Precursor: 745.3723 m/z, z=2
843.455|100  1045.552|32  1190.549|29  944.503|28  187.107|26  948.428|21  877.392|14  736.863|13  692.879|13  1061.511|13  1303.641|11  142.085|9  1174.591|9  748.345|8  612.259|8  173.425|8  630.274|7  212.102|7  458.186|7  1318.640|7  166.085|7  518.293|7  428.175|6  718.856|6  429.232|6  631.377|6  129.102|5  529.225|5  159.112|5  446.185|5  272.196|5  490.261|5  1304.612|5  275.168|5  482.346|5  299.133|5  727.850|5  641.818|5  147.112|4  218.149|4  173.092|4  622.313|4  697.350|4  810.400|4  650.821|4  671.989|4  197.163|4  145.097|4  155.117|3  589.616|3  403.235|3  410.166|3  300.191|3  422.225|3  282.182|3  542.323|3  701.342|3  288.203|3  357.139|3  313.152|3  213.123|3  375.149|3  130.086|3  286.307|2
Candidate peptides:
- K(cm)IELAEEESGAGAK, probability 0.75
- other, probability 0.25
Precursor neutral mass: 1488.730 Da
Annotated peaks:
y1	147.112
y2	218.149
y3	275.168
y5	403.235
y6	490.261
y8	748.345
y9	877.392
y10	948.428
y11	1061.511
y12	1190.549
y13	1303.641
b2	300.191
b3	429.232
b4	542.323
y1-H2O	129.102
y1-NH3	130.086
b2-H2O	282.182
a1	159.112
a2	272.196
p-NH3²⁺	736.863

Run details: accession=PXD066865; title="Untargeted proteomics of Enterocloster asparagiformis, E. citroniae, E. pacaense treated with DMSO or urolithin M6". Recorded for this sample: material: cell lysate; treatment: vehicle (DMSO); time: 4 h. Cleavage enzyme: trypsin. The experiment used Orbitrap Fusion as its mass spectrometer.